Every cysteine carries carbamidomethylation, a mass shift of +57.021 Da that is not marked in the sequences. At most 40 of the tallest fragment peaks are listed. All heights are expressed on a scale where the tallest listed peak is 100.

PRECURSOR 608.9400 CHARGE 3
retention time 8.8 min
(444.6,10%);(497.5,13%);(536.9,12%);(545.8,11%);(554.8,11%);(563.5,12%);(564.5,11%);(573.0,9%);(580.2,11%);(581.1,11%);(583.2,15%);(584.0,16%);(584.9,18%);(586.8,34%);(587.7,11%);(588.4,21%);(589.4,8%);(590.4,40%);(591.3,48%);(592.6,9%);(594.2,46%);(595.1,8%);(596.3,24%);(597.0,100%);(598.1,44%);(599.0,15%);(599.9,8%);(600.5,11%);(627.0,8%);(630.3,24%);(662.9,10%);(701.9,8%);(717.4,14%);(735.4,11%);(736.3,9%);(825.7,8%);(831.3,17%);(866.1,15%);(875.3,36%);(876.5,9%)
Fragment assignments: 630.3: y6; 831.3: y8; 717.4: y7; 554.8: b9++; 627.0: b11++
Candidate: KAEM(+15.99)QDM(+15.99)QNSGNGQVR
ID confidence: good
Calculated mass: 1823.7890 Da
Matched intensity: 10%
Bonds covered: 4 of 15
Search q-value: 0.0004
Organism: Trichococcus patagoniensis
Residues whose order the peaks leave open: K1-Q8, N12-R16

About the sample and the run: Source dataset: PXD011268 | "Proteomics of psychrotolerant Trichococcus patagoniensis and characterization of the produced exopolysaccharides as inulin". Sample source (organism): Trichococcus patagoniensis. Experimental condition: strain: DSM 18806T; material: cells; treatment: growth at 0 °C; extract: French press lysate, in-gel tryptic digest; fraction: gel slice b. Peptides were generated by digestion with trypsin. MS2 spectra: CID, acquired on LTQ Orbitrap. The fragment scans are low resolution (about ±0.5 m/z).